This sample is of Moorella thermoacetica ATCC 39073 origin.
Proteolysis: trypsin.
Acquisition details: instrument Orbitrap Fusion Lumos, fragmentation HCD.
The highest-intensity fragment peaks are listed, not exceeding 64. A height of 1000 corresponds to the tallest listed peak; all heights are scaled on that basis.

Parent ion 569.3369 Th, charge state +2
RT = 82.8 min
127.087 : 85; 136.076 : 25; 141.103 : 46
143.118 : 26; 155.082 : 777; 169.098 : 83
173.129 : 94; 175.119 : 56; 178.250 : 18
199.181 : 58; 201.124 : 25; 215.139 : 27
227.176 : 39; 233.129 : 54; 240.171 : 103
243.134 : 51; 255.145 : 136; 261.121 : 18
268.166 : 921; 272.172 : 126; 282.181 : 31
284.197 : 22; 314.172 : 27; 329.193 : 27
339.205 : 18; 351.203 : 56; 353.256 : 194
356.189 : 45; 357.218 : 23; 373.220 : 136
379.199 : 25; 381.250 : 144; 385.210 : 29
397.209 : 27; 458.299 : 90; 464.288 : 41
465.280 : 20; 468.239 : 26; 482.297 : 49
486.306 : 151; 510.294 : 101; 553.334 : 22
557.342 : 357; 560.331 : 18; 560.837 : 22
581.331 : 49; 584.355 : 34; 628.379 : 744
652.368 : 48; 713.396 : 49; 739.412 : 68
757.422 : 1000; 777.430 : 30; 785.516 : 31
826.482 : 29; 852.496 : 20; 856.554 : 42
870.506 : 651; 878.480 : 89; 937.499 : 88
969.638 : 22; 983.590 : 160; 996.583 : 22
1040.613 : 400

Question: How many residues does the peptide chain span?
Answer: Its length is 11 residues.

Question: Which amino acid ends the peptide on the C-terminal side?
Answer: Arginine [R].

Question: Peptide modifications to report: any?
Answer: No, none.

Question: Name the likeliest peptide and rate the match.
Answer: PGLLEAAITPR (prob. 0.99)

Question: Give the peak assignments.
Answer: y1 at 175.119 | y2 at 272.172 | y3 at 373.220 | y4 at 486.306 | y5 at 557.342 | y6 at 628.379 | y7 at 757.422 | y8 at 870.506 | y9 at 983.590 | y10 at 1040.613 | b2 at 155.082 | b3 at 268.166 | b4 at 381.250 | b5 at 510.294 | b6 at 581.331 | b7 at 652.368 | y2-NH3 at 255.145 | y3-NH3 at 356.189 | y7-H2O at 739.412 | y8-H2O at 852.496 | a2 at 127.087 | a3 at 240.171 | a4 at 353.256 | a5 at 482.297 | a6 at 553.334 | precursor-H2O²⁺ at 560.331 | internal LL-CO at 199.181 | internal IT at 215.139 | internal LL at 227.176 | internal LE at 243.134 | internal GLL at 284.197 | internal LEA at 314.172 | internal LEAA at 385.210 | precursor-H2O²⁺ M+1 at 560.837

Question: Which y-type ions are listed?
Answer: y1, y2, y3, y4, y5, y6, y7, y8, y9 and y10.

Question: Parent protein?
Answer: Aminotransferase (Moth_1490, Q2RIE0), residues 152 to 162 (other genes whose proteins hold it: 1).

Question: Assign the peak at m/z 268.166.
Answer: Identity of m/z 268.166: b3 - the first 3 residues (PGL), charge 1+.

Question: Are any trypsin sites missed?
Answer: Count: 0.